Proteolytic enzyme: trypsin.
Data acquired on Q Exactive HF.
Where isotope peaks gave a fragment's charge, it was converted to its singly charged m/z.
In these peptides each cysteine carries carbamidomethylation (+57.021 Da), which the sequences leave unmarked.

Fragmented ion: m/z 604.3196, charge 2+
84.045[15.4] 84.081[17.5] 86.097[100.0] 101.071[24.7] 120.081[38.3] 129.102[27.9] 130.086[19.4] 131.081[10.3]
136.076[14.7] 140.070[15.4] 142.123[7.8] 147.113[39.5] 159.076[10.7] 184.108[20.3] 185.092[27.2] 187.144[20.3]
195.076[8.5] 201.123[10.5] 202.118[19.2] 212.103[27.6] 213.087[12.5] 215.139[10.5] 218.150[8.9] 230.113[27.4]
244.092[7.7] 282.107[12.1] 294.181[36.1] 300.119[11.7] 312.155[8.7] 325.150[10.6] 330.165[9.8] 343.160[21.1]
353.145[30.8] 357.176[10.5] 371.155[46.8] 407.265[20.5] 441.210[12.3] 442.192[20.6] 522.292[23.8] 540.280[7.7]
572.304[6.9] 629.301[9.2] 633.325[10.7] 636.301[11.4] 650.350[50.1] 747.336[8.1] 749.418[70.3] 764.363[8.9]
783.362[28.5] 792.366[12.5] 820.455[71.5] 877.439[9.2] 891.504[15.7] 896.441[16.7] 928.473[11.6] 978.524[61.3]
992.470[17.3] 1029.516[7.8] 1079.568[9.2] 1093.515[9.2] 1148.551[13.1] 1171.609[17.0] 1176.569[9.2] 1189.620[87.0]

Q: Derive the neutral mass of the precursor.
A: Subtract 1.00728 from the m/z and multiply the result by 2: 1206.625 Da.

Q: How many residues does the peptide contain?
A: It has 11 residues.

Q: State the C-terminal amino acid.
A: It is lysine (K).

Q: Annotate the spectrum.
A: y1 at 147.113, y2 at 294.181, y3 at 407.265, y4 at 522.292, y5 at 650.350, y6 at 749.418, y7 at 820.455, y9 at 978.524, y10 at 1079.568, b2 at 230.113, y1-H2O at 129.102, y1-NH3 at 130.086, y5-NH3 at 633.325, b2-H2O at 212.103, b2-NH3 at 213.087, b3-NH3 at 300.119, b4-NH3 at 371.155, b5-H2O at 441.210, b5-NH3 at 442.192, b8-H2O at 783.362, b9-H2O at 896.441, a1 at 101.071, a2 at 202.118, internal-SA-CO at 131.081, internal-SA at 159.076, internal-QD at 244.092, internal-VQD at 343.160, internal-QDL at 357.176, imm. Q-NH3 at 84.045, imm. K-NH3 at 84.081, imm. L/I at 86.097, imm. F at 120.081

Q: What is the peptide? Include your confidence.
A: QTSAAVQDLFK
Match confidence: 99%

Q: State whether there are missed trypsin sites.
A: No missed sites.

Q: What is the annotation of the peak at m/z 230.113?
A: What appears at m/z 230.113 is b2, namely the first 2 residues (QT), charge 1+.

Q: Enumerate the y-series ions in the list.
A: y1, y2, y3, y4, y5, y6, y7, y9 and y10.

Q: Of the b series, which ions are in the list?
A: b2.